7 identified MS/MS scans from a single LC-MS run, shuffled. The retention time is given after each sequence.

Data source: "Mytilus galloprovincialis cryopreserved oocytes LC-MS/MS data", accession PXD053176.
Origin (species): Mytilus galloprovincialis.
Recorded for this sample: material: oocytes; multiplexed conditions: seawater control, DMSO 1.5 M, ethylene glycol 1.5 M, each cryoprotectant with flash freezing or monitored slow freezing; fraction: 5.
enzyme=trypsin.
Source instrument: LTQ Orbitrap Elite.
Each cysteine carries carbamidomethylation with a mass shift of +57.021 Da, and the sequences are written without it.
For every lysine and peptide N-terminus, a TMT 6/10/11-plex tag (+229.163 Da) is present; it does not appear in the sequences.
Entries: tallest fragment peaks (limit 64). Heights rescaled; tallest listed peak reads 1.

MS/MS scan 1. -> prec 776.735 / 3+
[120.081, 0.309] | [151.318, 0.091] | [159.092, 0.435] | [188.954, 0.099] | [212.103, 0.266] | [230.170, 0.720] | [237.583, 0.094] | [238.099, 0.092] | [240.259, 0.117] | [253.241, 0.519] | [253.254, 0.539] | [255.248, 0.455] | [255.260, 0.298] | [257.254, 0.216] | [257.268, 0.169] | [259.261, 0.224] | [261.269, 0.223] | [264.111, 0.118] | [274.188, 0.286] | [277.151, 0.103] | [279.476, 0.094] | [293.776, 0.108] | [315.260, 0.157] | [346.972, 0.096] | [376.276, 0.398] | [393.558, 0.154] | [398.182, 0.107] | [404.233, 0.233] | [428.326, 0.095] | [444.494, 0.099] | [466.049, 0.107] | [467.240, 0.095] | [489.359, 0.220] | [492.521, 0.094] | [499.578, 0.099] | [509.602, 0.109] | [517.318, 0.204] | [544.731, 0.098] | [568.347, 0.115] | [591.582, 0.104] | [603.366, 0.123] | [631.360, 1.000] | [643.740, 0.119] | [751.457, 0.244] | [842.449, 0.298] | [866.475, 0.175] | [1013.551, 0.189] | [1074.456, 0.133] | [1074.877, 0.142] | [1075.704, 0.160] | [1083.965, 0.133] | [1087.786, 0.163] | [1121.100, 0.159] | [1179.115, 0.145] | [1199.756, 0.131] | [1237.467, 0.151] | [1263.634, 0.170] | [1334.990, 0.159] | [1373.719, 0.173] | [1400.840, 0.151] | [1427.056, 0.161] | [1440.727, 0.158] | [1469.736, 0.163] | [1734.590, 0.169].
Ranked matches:
1. SSLNPNWGETFDFDLK (0.99)
Peak assignments: 631.360 b4; 230.170 whole tag; 159.092 W immonium; 376.276 y1; 120.081 F immonium; 842.449 b6; 751.457 y4; 404.233 b2; 489.359 y2; 517.318 b3; 1013.551 y6; 866.475 y5; 603.366 a4; 398.182 int(PNW)
Eluted at 169.7 min

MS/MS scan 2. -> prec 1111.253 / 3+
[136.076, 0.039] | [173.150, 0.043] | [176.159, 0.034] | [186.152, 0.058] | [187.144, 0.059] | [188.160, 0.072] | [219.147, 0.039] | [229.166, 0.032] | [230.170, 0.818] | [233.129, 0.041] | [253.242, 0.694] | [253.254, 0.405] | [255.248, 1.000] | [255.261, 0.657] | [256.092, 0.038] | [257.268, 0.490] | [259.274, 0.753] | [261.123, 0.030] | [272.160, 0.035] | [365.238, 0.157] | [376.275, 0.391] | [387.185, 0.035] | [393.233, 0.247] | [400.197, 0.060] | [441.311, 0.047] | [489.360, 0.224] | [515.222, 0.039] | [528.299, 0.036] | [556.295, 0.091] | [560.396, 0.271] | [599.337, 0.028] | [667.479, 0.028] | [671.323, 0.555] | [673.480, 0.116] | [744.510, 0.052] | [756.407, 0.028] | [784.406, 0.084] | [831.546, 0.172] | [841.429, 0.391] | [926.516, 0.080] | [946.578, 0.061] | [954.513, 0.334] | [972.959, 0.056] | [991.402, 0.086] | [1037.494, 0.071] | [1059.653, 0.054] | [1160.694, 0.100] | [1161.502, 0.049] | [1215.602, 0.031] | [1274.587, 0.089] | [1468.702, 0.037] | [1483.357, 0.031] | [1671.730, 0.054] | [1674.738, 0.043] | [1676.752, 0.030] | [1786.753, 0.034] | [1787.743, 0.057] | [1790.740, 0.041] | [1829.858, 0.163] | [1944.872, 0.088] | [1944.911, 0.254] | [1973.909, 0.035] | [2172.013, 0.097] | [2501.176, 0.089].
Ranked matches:
1. YYDLGLPYRDQTDDQVTIDSALAIK (0.99)
Peak assignments: 230.170 whole tag; 671.323 b3; 376.275 y1; 841.429 b5; 954.513 b6; 560.396 y3; 1944.911 b14; 393.233 b1; 489.360 y2; 831.546 y6; 365.238 a1; 673.480 y4; 1160.694 y9; 2172.013 b16; 556.295 b2; 2501.176 b19; 784.406 b4; 926.516 a6; 946.578 y7; 972.959 b14^2; 1059.653 y8; 744.510 y5; 136.076 Y immonium; 528.299 a2; 387.185 int(IDSA); 272.160 int(SAL); 756.407 a4
Eluted at 165.2 min

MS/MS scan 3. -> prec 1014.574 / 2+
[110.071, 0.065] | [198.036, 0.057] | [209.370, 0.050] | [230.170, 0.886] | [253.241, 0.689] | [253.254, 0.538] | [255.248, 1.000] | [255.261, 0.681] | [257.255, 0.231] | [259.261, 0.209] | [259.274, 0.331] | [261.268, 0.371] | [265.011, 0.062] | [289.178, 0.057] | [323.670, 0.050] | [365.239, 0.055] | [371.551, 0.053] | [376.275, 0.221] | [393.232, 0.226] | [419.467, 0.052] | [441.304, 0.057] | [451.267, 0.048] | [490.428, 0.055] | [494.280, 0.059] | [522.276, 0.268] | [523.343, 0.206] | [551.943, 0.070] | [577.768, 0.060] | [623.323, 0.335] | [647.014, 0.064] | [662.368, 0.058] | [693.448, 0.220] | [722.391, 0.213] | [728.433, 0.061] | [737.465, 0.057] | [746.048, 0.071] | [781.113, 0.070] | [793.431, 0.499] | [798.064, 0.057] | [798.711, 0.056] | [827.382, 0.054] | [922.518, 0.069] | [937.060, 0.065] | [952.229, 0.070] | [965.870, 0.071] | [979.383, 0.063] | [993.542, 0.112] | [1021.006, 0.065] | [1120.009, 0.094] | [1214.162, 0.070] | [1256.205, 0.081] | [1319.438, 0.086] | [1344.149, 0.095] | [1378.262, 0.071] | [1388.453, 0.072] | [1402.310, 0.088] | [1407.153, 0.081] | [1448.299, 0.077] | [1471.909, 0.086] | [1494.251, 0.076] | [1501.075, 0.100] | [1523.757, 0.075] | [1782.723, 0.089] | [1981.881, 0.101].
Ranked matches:
1. YETVAVTLNDGIFK (0.99)
Peak assignments: 230.170 whole tag; 793.431 b5; 623.323 b3; 522.276 b2; 393.232 b1; 376.275 y1; 693.448 y4; 722.391 b4; 523.343 y2; 993.542 b7; 922.518 y6; 494.280 a2; 365.239 a1
Eluted at 156.8 min

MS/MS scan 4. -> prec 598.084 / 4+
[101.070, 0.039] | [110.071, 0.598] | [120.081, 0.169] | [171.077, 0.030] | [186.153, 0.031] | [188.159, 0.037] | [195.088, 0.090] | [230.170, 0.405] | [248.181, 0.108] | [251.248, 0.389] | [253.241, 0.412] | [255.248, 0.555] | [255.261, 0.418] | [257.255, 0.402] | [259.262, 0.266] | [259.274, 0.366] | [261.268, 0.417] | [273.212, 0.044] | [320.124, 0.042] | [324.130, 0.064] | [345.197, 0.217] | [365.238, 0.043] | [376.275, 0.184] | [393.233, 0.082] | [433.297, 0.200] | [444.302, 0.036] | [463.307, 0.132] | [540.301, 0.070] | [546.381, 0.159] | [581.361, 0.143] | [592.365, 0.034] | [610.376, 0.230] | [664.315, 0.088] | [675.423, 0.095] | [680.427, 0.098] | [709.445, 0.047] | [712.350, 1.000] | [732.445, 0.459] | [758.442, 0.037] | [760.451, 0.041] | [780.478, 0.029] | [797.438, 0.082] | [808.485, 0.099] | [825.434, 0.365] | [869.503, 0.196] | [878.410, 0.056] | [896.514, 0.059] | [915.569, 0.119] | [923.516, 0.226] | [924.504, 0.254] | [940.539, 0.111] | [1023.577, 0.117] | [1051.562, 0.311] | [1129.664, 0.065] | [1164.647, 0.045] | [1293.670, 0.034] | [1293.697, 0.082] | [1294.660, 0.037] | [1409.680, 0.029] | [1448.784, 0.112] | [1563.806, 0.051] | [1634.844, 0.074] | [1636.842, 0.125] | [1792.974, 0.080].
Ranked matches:
1. LTHVQDQLEQTSAVFSK (0.99)
Peak assignments: 110.071 H immonium; 230.170 whole tag; 1051.562 b7; 610.376 y3; 923.516 b6; 376.275 y1; 120.081 F immonium; 581.361 b3; 463.307 y2; 1023.577 a7; 1448.784 y11-H2O; 808.485 b5; 680.427 b4; 1293.697 b9; 540.301 y8-NH3^2; 1563.806 y12-H2O; 709.445 y4; 1164.647 b8; 101.070 Q immonium; 444.302 b2; 592.365 y3-H2O; 780.478 y5
Eluted at 127.9 min

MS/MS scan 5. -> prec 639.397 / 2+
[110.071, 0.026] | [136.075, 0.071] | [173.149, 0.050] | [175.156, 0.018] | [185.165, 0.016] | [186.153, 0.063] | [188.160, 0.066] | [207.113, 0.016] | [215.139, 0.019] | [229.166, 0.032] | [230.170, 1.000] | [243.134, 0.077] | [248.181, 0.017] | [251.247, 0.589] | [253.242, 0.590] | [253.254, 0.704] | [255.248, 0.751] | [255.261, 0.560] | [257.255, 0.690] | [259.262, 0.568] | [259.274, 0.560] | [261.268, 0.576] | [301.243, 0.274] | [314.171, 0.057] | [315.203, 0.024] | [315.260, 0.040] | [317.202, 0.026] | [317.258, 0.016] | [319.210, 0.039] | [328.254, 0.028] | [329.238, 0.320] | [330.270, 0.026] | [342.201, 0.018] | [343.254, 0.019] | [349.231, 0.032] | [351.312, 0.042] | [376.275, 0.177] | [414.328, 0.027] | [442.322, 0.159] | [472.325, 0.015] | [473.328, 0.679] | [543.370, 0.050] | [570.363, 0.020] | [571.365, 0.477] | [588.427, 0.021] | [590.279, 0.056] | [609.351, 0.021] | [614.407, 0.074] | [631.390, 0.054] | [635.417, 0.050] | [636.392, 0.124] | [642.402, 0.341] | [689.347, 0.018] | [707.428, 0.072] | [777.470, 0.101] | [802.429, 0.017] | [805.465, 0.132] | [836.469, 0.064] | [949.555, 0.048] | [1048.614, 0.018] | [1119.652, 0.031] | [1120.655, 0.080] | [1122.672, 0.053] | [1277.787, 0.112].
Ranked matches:
1. VLEAYPK (0.99)
Peak assignments: 230.170 whole tag; 473.328 y2; 571.365 b3; 642.402 b4; 329.238 b1; 301.243 a1; 376.275 y1; 442.322 b2; 805.465 b5; 636.392 y3; 1277.787 prec; 777.470 a5; 614.407 a4; 707.428 y4; 136.075 Y immonium; 836.469 y5; 314.171 int(LEA); 543.370 a3; 949.555 y6; 414.328 a2
Eluted at 102.7 min

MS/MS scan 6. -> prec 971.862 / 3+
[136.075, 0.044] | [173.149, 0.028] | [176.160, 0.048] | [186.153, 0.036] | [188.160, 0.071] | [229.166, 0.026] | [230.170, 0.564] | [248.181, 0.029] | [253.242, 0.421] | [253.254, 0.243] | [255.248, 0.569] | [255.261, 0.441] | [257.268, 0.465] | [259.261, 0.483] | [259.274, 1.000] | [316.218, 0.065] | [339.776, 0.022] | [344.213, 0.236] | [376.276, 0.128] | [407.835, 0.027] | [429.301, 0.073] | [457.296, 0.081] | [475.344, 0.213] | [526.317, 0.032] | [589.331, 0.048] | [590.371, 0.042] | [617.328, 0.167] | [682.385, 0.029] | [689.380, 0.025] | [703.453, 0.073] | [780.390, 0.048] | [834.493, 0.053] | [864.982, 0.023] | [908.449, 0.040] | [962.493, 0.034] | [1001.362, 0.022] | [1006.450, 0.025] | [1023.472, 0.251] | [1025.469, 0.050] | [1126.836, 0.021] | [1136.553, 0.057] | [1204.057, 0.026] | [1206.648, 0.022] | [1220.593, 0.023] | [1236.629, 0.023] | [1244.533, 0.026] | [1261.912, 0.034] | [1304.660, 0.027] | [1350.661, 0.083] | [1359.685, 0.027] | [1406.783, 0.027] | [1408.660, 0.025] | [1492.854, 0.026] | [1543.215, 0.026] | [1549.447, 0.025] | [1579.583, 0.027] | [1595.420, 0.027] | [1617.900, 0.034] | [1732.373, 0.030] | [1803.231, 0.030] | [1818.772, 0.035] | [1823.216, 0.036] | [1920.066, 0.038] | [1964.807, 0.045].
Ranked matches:
1. NLCYQDIVDKESGVMLDVK (0.99)
Peak assignments: 230.170 whole tag; 1023.472 b6; 344.213 b1; 475.344 y2; 617.328 b3; 376.276 y1; 1350.661 b9; 457.296 b2; 429.301 a2; 703.453 y4; 316.218 a1; 1136.553 b7; 834.493 y5; 589.331 a3; 780.390 b4; 136.075 Y immonium; 590.371 y3; 908.449 b5; 962.493 b12^2; 1006.450 b6-NH3; 1206.648 y9
Eluted at 152.6 min

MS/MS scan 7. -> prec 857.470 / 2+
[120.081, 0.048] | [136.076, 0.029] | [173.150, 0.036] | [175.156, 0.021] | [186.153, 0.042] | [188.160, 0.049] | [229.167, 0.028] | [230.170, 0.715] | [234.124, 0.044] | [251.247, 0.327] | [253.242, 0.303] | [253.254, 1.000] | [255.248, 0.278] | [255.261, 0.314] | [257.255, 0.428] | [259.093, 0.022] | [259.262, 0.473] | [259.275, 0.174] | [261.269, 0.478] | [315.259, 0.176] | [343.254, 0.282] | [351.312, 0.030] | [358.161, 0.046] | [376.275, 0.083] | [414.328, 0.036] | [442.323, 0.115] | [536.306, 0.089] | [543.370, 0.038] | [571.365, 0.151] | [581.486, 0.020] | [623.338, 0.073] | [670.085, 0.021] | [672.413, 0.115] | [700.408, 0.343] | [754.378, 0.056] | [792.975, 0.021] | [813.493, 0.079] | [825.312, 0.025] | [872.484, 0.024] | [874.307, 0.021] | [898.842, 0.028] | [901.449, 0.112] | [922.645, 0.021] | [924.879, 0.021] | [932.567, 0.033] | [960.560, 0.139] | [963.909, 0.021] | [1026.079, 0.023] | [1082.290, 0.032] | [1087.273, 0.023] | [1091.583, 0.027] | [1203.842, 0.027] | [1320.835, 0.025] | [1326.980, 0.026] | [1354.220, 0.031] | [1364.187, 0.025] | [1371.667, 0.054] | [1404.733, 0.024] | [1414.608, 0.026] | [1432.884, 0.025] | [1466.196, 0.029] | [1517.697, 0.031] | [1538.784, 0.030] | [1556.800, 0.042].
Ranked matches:
1. LVEEIFMSCK (0.99)
Peak assignments: 230.170 whole tag; 700.408 b4; 343.254 b1; 315.259 a1; 571.365 b3; 960.560 b6; 442.323 b2; 672.413 a4; 901.449 y5; 536.306 y2; 376.275 y1; 813.493 b5; 623.338 y3; 754.378 y4; 120.081 F immonium; 358.161 int(VEE); 543.370 a3; 414.328 a2; 932.567 a6
Eluted at 161.2 min